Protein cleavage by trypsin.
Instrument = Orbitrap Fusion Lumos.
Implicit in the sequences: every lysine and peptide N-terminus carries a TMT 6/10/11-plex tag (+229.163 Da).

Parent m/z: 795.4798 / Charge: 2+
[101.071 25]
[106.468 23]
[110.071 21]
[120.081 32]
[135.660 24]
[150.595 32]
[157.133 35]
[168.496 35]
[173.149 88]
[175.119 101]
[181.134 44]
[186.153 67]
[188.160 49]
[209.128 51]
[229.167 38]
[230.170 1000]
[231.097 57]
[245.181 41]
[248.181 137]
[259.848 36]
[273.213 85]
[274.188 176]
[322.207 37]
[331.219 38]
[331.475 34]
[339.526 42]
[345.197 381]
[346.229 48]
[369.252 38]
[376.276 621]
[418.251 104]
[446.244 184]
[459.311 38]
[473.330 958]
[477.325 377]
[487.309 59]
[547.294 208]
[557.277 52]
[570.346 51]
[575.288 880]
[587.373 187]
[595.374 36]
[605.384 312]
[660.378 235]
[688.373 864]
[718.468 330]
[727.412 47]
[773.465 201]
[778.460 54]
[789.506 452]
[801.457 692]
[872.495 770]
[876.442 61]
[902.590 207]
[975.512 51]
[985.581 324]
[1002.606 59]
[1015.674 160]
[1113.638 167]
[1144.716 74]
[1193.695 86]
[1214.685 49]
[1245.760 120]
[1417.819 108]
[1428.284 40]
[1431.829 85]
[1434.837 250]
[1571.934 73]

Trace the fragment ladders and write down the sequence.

The precursor is at m/z 795.4798, its charge is 2+, and its neutral mass is 1588.945 Da.

y series, read from the C-terminus, beginning at water plus a proton (19.018):
y1 376.276: +357.258 = K(+229.16)
y2 477.325: +101.049 = T
y3 605.384: +128.059 = Q
y4 718.468: +113.084 = L/I
y5 789.506: +71.038 = A
y6 902.590: +113.084 = L/I
y7 1015.674: +113.084 = L/I
y8 1144.716: +129.042 = E
y9 1245.760: +101.044 = T
Subtract the last y ion from the whole peptide (MH+): 344.19 = D with the terminal +229.16

Start at 1.007 (a proton) and follow the b series from the N-terminus:
b1 345.197: +344.190 = D with the terminal +229.16
b2 446.244: +101.047 = T
b3 575.288: +129.044 = E
b4 688.373: +113.085 = L/I
b5 801.457: +113.084 = L/I
b6 872.495: +71.038 = A
b7 985.581: +113.086 = L/I
b8 1113.638: +128.057 = Q
b9 1214.685: +101.047 = T
The last b ion falls 357.26 short of MH+ minus water, which corresponds to K(+229.16)

Match: DTELLALQTK, calculated mass 1588.944 Da. The ladders do not distinguish L from I.

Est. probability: 99%
Annotated peaks:
* 101.07 = imm Q
* 230.17 = tag ion
* 231.10 = int. TE
* 345.20 = b1
* 376.28 = y1
* 418.25 = a2
* 446.24 = b2
* 459.31 = y2-H2O
* 477.33 = y2
* 547.29 = a3
* 557.28 = b3-H2O
* 575.29 = b3
* 587.37 = y3-H2O
* 605.38 = y3
* 660.38 = a4
* 688.37 = b4
* 718.47 = y4
* 773.47 = a5
* 789.51 = y5
* 801.46 = b5
* 872.50 = b6
* 902.59 = y6
* 985.58 = b7
* 1015.67 = y7
* 1113.64 = b8
* 1144.72 = y8
* 1214.69 = b9
* 1245.76 = y9